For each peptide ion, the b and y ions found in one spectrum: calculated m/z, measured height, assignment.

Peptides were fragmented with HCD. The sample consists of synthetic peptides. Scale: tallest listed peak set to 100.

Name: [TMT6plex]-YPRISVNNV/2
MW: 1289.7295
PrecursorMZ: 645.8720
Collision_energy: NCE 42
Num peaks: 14
118.086 5 y1
232.129 14 y2
346.172 5 y3
380.239 5 b4 2+
393.234 100 b1
423.755 19 b5 2+
473.290 8 b6 2+
490.286 5 b2
530.311 48 b7 2+
587.333 32 b8 2+
759.471 4 b4
846.503 6 b5
898.510 44 y8
1059.615 8 b7

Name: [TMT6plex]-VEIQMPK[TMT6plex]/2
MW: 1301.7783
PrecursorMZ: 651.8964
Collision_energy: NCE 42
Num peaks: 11
329.239 32 b1
376.276 21 y1
458.281 70 b2
473.328 100 y2
571.365 26 b3
604.369 16 y3
699.424 46 b4
732.428 6 y4
830.464 14 b5
845.512 5 y5
974.554 4 y6

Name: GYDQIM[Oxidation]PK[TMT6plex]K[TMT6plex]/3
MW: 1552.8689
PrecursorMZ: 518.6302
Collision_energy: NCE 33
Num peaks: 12
221.092 9 b2
336.119 8 b3
367.270 2 y2 2+
376.276 6 y1
415.797 100 y3 2+
464.178 5 b4
489.315 66 y4 2+
545.857 35 y5 2+
577.262 1 b5
609.886 13 y6 2+
667.399 25 y7 2+
830.586 2 y3

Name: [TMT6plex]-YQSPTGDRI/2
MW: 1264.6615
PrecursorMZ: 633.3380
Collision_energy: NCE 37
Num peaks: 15
132.102 4 y1
288.203 100 y2
393.234 56 b1
403.230 4 y3
460.251 6 y4
521.292 56 b2
561.299 4 y5
567.791 33 b8 2+
608.324 77 b3
658.352 23 y6
745.384 21 y7
806.425 21 b5
863.446 8 b6
873.442 19 y8
978.473 40 b7

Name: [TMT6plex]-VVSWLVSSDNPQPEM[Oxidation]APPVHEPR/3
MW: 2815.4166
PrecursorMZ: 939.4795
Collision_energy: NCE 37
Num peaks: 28
175.119 16 y1
269.640 1 y4 2+
272.172 60 y2
329.239 30 b1
367.701 4 y6 2+
401.214 7 y3
416.227 19 y7 2+
428.307 24 b2
515.339 34 b3
525.263 3 y9 2+
538.273 19 y4
589.785 1 y10 2+
637.342 3 y5
638.311 14 y11 2+
701.418 61 b4
734.394 21 y6
814.502 100 b5
831.447 83 y7
902.484 24 y8
913.571 56 b6
1000.603 20 b7
1049.520 6 y9
1087.635 3 b8
1178.562 6 y10
1202.662 24 b9
1275.615 31 y11
1316.705 23 b10
1541.816 3 b12

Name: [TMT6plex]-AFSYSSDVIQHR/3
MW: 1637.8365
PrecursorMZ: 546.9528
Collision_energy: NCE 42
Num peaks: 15
175.119 75 y1
277.164 4 y4 2+
301.207 41 b1
312.178 22 y2
440.236 44 y3
448.276 49 b2
535.308 100 b3
553.320 48 y4
652.389 30 y5
698.371 28 b4
767.416 21 y6
785.403 9 b5
854.448 18 y7
941.480 8 y8
987.462 26 b7

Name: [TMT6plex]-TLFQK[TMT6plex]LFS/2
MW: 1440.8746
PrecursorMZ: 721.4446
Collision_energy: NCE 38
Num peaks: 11
331.218 60 b1
444.302 52 b2
538.847 100 b5 2+
591.370 40 b3
595.389 98 b6 2+
668.923 64 b7 2+
719.429 37 b4
723.460 36 y4
851.519 28 y5
998.587 36 y6
1111.671 26 y7

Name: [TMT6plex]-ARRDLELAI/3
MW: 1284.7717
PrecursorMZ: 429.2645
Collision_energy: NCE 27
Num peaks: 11
132.102 39 y1
203.139 16 y2
307.208 3 b3 2+
316.223 7 y3
364.722 20 b4 2+
421.264 4 b5 2+
457.308 1 b2
485.785 51 b6 2+
542.327 56 b7 2+
558.350 1 y5
577.846 100 b8 2+

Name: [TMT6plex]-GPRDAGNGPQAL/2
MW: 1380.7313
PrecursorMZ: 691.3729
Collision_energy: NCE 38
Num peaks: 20
132.102 4 y1
203.139 5 y2
287.192 4 b1
428.250 6 y4
449.241 9 b7 2+
477.751 22 b8 2+
485.272 2 y5
526.278 27 b9 2+
540.346 2 b3
590.307 100 b10 2+
599.315 2 y6
625.826 28 b11 2+
655.372 11 b4
726.410 1 b5
727.373 2 y8
783.431 3 b6
897.474 8 b7
954.495 14 b8
1095.554 2 y11
1179.607 2 b10

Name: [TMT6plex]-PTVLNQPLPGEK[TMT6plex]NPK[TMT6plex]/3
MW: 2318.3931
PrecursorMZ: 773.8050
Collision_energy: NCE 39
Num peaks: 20
376.276 37 y1
428.271 58 b2
472.818 6 y4 2+
473.328 87 y2
527.339 100 b3
537.340 3 y5 2+
587.371 16 y3
614.377 44 y7 2+
640.423 64 b4
670.919 3 y8 2+
719.445 8 y9 2+
754.466 72 b5
882.525 54 b6
944.629 10 y4
979.577 6 b7
1092.661 7 b8
1130.693 8 y6
1227.746 49 y7
1340.830 4 y8
1437.883 10 y9